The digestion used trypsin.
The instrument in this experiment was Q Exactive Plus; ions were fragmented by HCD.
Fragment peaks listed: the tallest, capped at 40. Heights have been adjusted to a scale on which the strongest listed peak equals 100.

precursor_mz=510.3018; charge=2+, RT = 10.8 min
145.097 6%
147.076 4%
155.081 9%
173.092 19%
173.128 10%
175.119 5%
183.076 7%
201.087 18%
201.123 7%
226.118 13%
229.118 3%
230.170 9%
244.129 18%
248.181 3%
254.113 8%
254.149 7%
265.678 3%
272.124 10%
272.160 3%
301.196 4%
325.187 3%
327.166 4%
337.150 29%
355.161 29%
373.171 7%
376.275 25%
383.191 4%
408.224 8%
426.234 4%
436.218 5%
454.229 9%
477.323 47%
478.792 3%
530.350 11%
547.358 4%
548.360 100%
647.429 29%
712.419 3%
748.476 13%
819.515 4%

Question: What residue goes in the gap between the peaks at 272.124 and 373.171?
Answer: Peak-to-peak difference 101.047; matches threonine (T), residue mass 101.048.

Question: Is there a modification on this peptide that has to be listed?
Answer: Yes, report a TMT 6/10/11-plex tag on K8.

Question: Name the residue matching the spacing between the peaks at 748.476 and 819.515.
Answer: Between the peaks lies a gap of 71.039, matching alanine (A), for which the residue mass is 71.037.

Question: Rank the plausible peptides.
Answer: EAATVATK(+229.16) (confidence 99%)

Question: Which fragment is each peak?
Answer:
173.09  a2
173.13  internal TV-CO
183.08  b2-H2O
201.09  b2
201.12  internal TV
230.17  tag ion
244.13  a3
254.11  b3-H2O
254.15  internal ATV-H2O
272.12  b3
272.16  internal ATV
355.16  b4-H2O
373.17  b4
376.28  y1
454.23  b5-H2O
477.32  y2
530.35  y3-H2O
548.36  y3
647.43  y4
748.48  y5
819.52  y6

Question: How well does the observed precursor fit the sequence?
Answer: Error +2.8 ppm vs. calculated m/z 510.3004.

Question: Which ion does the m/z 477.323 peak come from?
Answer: The ion at m/z 477.323 is y2, corresponding to the last 2 residues (TK), charge 1+.